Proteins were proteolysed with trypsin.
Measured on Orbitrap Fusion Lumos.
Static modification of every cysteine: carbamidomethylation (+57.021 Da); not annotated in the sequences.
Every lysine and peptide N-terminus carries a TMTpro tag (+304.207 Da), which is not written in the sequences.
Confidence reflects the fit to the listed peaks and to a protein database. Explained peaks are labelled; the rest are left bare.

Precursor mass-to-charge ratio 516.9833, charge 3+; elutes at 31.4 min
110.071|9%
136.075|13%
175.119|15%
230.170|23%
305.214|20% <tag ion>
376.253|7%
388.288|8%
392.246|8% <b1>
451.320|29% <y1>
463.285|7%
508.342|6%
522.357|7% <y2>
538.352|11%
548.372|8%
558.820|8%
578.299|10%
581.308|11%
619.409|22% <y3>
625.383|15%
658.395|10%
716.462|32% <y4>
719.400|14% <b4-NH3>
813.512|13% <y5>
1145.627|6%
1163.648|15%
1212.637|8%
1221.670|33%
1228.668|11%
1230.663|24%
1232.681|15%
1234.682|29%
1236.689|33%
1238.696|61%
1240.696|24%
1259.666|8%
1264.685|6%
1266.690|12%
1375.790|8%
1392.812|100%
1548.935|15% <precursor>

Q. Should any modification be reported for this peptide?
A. No modifications to list.

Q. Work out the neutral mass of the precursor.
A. Result 1547.928 Da; calc: (m/z − 1.00728) × 3.

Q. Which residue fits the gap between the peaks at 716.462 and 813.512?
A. Spacing 97.050 -> proline (P), residue mass 97.053.

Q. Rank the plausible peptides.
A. SSTRPPPAK - 0.99

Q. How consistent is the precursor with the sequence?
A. m/z calculated: 516.9833. Resulting error: 0.0 ppm.

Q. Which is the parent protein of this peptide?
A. 28S rRNA (cytosine-C(5))-methyltransferase (Nop2, Q922K7), residues 770 to 778.